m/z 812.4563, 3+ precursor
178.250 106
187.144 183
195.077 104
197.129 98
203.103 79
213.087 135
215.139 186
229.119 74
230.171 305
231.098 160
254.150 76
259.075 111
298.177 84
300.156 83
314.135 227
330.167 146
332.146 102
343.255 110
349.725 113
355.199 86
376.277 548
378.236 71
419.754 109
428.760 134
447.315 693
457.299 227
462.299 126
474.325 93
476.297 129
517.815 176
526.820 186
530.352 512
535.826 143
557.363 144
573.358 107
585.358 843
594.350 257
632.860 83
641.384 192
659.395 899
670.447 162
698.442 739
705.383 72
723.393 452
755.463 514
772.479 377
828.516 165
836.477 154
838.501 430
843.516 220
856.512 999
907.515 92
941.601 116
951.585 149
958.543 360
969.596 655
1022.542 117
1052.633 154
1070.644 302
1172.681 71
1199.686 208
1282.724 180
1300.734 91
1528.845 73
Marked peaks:
ion	m/z
y1 +K[TMT6plex]	376.277
y2 +A	447.315
y3 +M[Oxidation]	594.350
y4 +E	723.393
y5 +I	836.477
y6 +A	907.515
y7 +D	1022.542
b1 +[TMT6plex]-L	343.255
b2 +N	457.299
b3 +Q	585.358
b4 +I	698.442
b5 +G	755.463
b6 +T	856.512
b7 +L	969.596
b8 +T	1070.644
b9 +E	1199.686
b10 +T	1300.734
b12 +LD	1528.845
y3-CH4SO	530.352
y4-CH4SO	659.395
y4-H2O	705.383
y5-CH4SO	772.479
y6-CH4SO	843.516
y7-CH4SO	958.543
y9-CH4SO	1172.681
b6-H2O	838.501
b7-H2O	951.585
b8-H2O	1052.633
b10-H2O	1282.724
a3	557.363
a4	670.447
a6	828.516
a7	941.601
internal TL-CO	187.144
internal TL-H2O	197.129
internal TE-CO	203.103
internal TE-H2O	213.087
internal TL	215.139
internal LD	229.119
internal TE	231.098
internal LDA	300.156
internal TET-H2O	314.135
internal TLD	330.167
internal TET	332.146
tag ion	230.171
Peptide candidates: {"[TMT6plex]-LNQIGTLTETLDAIEM[Oxidation]AK[TMT6plex]": 0.99}
Modified residues: a TMT 6/10/11-plex tag on the N-terminus, oxidation on M16 and a TMT 6/10/11-plex tag on K18; Precursor mass error: +3.1 ppm; Explained intensity: 85%; From protein: Enolase 2 (eno2, Q24MW5); Organism: Desulfitobacterium hafniense; Precursor neutral mass: 2434.347 Da; Order not fixed by the main ion series: none

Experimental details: The specimen is from Desulfitobacterium hafniense DCB-2. Experimental condition: strain: DCB-2; material: cells; extract: OFF-Gel peptide fraction; fraction: 01. The protein sample was treated with trypsin for digestion. Fragment spectra were generated by HCD and measured on Orbitrap Fusion Lumos.